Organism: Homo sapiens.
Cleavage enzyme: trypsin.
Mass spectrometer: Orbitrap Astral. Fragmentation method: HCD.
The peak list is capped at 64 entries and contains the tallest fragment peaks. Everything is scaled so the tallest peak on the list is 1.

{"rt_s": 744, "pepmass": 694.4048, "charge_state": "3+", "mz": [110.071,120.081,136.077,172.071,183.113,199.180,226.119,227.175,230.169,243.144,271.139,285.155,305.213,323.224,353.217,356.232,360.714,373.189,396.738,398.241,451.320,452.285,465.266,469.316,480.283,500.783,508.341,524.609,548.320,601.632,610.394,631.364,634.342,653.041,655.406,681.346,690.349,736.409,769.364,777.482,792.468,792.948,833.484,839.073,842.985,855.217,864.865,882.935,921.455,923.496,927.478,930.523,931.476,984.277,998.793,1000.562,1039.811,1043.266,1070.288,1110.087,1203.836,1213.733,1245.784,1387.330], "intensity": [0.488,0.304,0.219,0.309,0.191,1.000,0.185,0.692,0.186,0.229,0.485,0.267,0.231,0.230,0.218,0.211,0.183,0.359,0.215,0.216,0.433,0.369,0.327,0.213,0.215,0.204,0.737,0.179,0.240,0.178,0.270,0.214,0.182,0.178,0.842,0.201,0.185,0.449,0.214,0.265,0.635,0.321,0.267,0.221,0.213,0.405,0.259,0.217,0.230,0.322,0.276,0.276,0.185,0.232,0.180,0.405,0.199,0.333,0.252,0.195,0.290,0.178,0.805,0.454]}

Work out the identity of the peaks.
451.320 -> y1, 508.341 -> y2, 655.406 -> y3, 792.468 -> y4, 396.738 -> y4++, 465.266 -> y5++, 1000.562 -> y6, 500.783 -> y6++, 736.409 -> y10++, 792.948 -> y11++, 227.175 -> b2, 398.241 -> b4, 610.394 -> b6, 480.283 -> b5-NH3, 199.180 -> a2, 271.139 -> GNV internal, 285.155 -> LGN internal, 373.189 -> LVC[Carbamidomethyl] internal, 110.071 -> imm. H, 120.081 -> imm. F, 305.213 -> intact tag

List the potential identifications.
LLGNVLVC[Carbamidomethyl]VLAHHFGK[TMTpro] (0.99)

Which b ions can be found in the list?
b2, b4 and b6.

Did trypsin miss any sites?
None.

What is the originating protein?
Hemoglobin subunit beta (HBB, P68871), residues 106 to 121.

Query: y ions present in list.
y1, y2, y3, y4, y5, y6, y10 and y11.